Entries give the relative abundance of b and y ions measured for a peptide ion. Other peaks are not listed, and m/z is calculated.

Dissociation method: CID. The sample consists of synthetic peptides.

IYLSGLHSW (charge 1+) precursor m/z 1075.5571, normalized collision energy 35
429.188 29 <y3>
534.292 7 <b5>
542.272 3 <y4>
599.294 11 <y5>
647.376 8 <b6>
686.326 22 <y6>
784.435 93 <b7>
799.410 30 <y7>
871.467 100 <b8>
962.473 6 <y8>

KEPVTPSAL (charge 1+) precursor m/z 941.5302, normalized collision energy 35
355.198 1 <b3>
387.224 31 <y4>
454.266 10 <b4>
488.271 21 <y5>
555.314 44 <b5>
684.393 100 <y7>
739.398 6 <b7>
810.436 33 <b8>
813.435 15 <y8>

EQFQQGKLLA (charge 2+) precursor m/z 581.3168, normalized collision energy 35
203.139 10 <y2>
258.108 3 <b2>
316.223 4 <y3>
405.177 4 <b3>
444.318 4 <y4>
452.766 3 <y8²⁺>
480.251 38 <b8²⁺>
501.340 20 <y5>
516.795 3 <y9²⁺>
533.235 5 <b4>
536.793 100 <b9²⁺>
629.398 7 <y6>
661.294 7 <b5>
718.315 3 <b6>
757.457 5 <y7>
846.410 7 <b7>
904.525 8 <y8>
959.495 24 <b8>

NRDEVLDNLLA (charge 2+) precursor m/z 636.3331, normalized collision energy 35
203.139 2 <y2>
478.725 2 <b8²⁺>
535.267 53 <b9²⁺>
545.293 3 <y5>
579.312 1 <y10²⁺>
591.809 100 <b10²⁺>
614.289 9 <b5>
658.377 3 <y6>
727.373 7 <b6>
842.400 3 <b7>
956.443 3 <b8>
1069.527 24 <b9>

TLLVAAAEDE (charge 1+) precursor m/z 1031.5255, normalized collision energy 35
427.292 2 <b4>
463.167 1 <y4>
498.329 4 <b5>
534.204 6 <y5>
569.366 11 <b6>
605.241 11 <y6>
640.403 22 <b7>
704.310 7 <y7>
769.445 43 <b8>
817.394 8 <y8>
884.472 100 <b9>

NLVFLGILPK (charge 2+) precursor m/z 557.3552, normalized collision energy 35
228.134 25 <b2>
244.166 14 <y2>
327.203 47 <b3>
357.250 20 <y3>
443.792 10 <y8²⁺>
470.334 6 <y4>
474.271 12 <b4>
500.334 6 <y9²⁺>
527.355 27 <y5>
587.355 15 <b5>
640.439 16 <y6>
644.377 4 <b6>
757.461 20 <b7>
787.508 100 <y7>
870.545 20 <b8>
886.576 84 <y8>
967.598 3 <b9>

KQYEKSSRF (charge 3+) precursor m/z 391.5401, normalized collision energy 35
248.629 22 <y4²⁺>
312.677 44 <y5²⁺>
322.187 22 <y2>
409.219 22 <y3>
458.730 33 <y7²⁺>
496.251 89 <y4>
522.759 100 <y8²⁺>
549.267 11 <b4>

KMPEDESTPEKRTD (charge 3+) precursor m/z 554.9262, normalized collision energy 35
260.143 4 <b2>
373.196 9 <y6²⁺>
391.194 1 <y3>
467.235 6 <y8²⁺>
519.289 3 <y4>
531.757 10 <y9²⁺>
589.270 3 <y10²⁺>
601.265 3 <b5>
653.792 2 <y11²⁺>
702.318 100 <y12²⁺>
730.308 2 <b6>
745.384 7 <y6>
767.838 62 <y13²⁺>
918.387 2 <b8>

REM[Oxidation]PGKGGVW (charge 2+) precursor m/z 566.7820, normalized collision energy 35
205.097 9 <y1>
286.151 8 <b2>
304.166 5 <y2>
386.692 1 <b7²⁺>
415.203 3 <b8²⁺>
418.208 17 <y4>
424.210 8 <y8²⁺>
433.186 100 <b3>
464.737 20 <b9²⁺>
530.239 2 <b4>
546.303 3 <y5>
587.261 15 <b5>
603.325 1 <y6>
700.378 15 <y7>
715.356 22 <b6>
772.377 4 <b7>
829.398 6 <b8>
847.413 2 <y8>
928.467 9 <b9>

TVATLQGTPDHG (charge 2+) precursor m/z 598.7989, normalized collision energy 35
201.123 17 <b2>
213.098 7 <y2>
272.160 13 <b3>
328.125 4 <y3>
356.156 4 <y7²⁺>
373.208 13 <b4>
412.698 3 <y8²⁺>
425.178 100 <y4>
463.222 2 <y9²⁺>
486.292 27 <b5>
498.741 46 <y10²⁺>
526.226 35 <y5>
548.275 12 <y11²⁺>
561.283 44 <b11²⁺>
583.247 77 <y6>
614.351 19 <b6>
671.372 15 <b7>
711.306 59 <y7>
772.420 43 <b8>
824.390 23 <y8>
869.473 2 <b9>
925.437 31 <y9>
984.500 1 <b10>
996.474 80 <y10>

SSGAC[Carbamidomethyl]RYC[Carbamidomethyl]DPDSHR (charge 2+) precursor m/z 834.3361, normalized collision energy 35
399.210 24 <y3>
611.290 78 <y5>
619.262 1 <b6>
1049.411 1 <y8>
1057.383 100 <b9>
1269.462 18 <b11>
1493.553 3 <b13>